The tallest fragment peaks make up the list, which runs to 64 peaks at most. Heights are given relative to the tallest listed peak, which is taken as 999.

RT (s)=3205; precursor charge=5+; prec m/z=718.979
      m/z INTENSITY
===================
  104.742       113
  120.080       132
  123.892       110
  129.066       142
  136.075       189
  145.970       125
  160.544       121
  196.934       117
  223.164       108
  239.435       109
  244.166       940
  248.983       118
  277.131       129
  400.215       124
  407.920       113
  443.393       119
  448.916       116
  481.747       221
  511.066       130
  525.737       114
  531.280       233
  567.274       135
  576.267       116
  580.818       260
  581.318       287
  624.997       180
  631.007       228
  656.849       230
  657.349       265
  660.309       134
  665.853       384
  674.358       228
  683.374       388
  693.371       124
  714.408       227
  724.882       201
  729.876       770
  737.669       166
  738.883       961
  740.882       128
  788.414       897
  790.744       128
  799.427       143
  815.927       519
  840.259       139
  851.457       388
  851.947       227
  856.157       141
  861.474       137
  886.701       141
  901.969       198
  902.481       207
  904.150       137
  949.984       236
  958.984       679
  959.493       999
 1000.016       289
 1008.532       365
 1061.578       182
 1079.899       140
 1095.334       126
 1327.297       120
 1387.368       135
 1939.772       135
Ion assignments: 120.080 Imm-F, 136.075 Imm-Y, 244.166 y2, 400.215 b7^2, 481.747 b8^2, 531.280 b9^2, 580.818 b10^2, 581.318 b10^2 13C, 665.853 b12-H2O^2, 714.408 y6, 729.876 b13-H2O^2, 738.883 b13^2, 788.414 b14^2, 799.427 b7, 815.927 y14^2, 851.457 y15^2, 861.474 y7, 901.969 y16^2, 949.984 y17-H2O^2, 958.984 y17^2, 959.493 y17^2 13C, 1000.016 y18-NH3^2, 1008.532 y18^2
Rank 1: VTSRFAHYVVTSQVVNTANEAREVAFDLEIPK
Chance of being right: 0.90
Alternatives: -
Modified residues: none
Theoretical neutral mass: 3589.8529 Da
Intensity explained: 60%
Backbone bonds with an ion: 13 of 31
Protein: Inter-alpha-trypsin inhibitor heavy chain H1 (ITIH1, P19827)
Species: Homo sapiens
Observed mass: 3589.859 Da
Residues whose order the peaks leave open: V1-H7, T11-Q13, N19-A25, D27-I30, P31-K32

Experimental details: Species: Homo sapiens. Proteins were digested with trypsin. Which fragmentation method? HCD.